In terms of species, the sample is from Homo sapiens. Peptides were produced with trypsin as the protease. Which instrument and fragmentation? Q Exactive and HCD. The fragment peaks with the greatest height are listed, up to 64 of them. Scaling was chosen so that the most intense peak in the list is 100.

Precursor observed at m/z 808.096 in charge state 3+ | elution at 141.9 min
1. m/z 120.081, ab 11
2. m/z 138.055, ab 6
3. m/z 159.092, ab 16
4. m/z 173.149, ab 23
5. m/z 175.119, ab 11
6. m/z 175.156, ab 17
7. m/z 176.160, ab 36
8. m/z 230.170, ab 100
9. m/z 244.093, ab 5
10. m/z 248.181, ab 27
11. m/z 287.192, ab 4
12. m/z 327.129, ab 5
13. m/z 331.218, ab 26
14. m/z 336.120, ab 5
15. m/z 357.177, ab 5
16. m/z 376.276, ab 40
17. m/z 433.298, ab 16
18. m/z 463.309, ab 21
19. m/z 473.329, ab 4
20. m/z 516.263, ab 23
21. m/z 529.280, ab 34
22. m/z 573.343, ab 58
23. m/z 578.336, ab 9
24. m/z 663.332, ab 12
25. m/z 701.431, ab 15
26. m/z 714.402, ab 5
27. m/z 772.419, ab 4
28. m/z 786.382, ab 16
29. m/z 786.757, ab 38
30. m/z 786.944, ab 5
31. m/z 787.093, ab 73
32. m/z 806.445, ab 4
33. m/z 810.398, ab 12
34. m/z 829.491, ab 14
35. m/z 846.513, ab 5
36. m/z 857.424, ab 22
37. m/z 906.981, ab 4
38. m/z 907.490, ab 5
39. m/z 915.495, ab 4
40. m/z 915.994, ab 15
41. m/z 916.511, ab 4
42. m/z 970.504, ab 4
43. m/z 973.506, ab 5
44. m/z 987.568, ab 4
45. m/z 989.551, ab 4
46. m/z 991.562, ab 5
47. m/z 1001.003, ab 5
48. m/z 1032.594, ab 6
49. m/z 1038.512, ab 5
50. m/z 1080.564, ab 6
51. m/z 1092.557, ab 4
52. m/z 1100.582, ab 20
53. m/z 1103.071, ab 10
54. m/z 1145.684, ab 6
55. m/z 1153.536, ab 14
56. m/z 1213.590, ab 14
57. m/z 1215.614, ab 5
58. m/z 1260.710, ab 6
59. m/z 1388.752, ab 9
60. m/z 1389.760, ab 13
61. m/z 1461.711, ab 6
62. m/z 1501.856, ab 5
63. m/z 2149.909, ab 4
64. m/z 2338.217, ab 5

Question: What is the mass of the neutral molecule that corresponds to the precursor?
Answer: (m/z − 1.00728) × 3 = 2421.266 Da.

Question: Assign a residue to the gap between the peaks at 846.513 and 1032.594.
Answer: Observed difference: 186.081. Matching residue: tryptophan (W). Residue mass: 186.079.

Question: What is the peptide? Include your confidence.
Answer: [TMT6plex]-M[Oxidation]TDQEAIQDLWQWRK[TMT6plex] - 0.90

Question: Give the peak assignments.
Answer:
230.170: cleaved tag
787.093: p-64^3+ 13C
573.343: y6^2+
376.276: y1
786.757: p-64^3+
529.280: b3-64
857.424: b6-64
159.092: imm W
786.382: b5-64
701.431: y3-17
1213.590: b9-64
829.491: y4-17
1389.760: y8 13C
1388.752: y8
1260.710: y7
1145.684: y6
1032.594: y5
907.490: y12-17^2+ 13C
357.177: internal IQD
1501.856: y9
786.944: y10^2+
846.513: y4
970.504: b7-64
915.495: y12^2+
906.981: y12-17^2+

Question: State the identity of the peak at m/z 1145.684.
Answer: Assignment for m/z 1145.684: y6, i.e. the last 6 residues (LWQWRK), charge 1+.

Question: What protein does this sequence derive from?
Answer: Nucleophosmin (NPM1, P06748), residues 278 to 292.